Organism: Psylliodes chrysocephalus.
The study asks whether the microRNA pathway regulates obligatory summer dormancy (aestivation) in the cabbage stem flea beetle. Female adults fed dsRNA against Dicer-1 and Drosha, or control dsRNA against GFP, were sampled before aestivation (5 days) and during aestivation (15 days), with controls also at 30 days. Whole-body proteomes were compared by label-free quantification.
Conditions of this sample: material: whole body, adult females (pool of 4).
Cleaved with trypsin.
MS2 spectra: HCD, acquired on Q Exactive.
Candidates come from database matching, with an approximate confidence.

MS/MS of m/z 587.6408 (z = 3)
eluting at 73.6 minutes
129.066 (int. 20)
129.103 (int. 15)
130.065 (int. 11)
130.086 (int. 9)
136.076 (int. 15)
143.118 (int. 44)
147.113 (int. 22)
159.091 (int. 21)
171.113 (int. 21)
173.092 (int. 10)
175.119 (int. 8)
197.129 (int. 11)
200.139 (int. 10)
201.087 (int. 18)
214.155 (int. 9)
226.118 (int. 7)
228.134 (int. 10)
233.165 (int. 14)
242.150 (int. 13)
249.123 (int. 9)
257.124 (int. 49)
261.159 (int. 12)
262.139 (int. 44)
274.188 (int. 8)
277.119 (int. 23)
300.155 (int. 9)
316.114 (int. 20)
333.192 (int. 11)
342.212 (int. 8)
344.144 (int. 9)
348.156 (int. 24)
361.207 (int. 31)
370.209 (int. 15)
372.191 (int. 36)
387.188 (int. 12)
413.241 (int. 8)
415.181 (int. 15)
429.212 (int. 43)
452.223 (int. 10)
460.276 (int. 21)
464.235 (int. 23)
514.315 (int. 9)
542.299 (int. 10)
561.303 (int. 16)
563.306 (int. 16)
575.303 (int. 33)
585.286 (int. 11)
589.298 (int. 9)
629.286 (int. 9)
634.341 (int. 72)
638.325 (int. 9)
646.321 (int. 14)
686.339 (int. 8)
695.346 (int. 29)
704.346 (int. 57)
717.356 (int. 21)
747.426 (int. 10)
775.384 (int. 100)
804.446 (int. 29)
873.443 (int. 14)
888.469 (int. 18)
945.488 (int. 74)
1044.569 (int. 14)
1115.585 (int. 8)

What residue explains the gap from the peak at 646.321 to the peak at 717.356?
The distance between the peaks is 71.035, which fits the residue mass of alanine (A), 71.037.

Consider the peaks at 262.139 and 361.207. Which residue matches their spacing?
Gap of 99.068 observed, consistent with residue mass 99.068 for valine (V).

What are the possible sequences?
GAQIFEAVGLAEDVVDK, probability 99%

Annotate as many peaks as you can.
y7 775.384, y9 945.488, y6 704.346, b3 257.124, y2 262.139, int AV-CO 143.118, y5 575.303, y3 361.207, int FEA 348.156, int FE 277.119, y1 147.113, y4 460.276, b7 717.356, int AV 171.113, b2 129.066, int AED 316.114, y8 888.469, int EA 201.087, b4 370.209, int AEDV 415.181, y1-H2O 129.103, b9 873.443, int IF-CO 233.165, b6 646.321, int QI 242.150, int IF 261.159, int AVG 228.134, int EA-CO 173.092, int EDV 344.144, int QI-CO 214.155, y1-NH3 130.086, int FE-CO 249.123, int EAV 300.155, y11 1115.585, y6-H2O 686.339, a4 342.212

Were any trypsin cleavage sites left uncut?
No, none.

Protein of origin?
Glutamate synthase [NADH] (PSYICH_LOCUS5645, A0A9P0GCQ0), residues 747 to 763.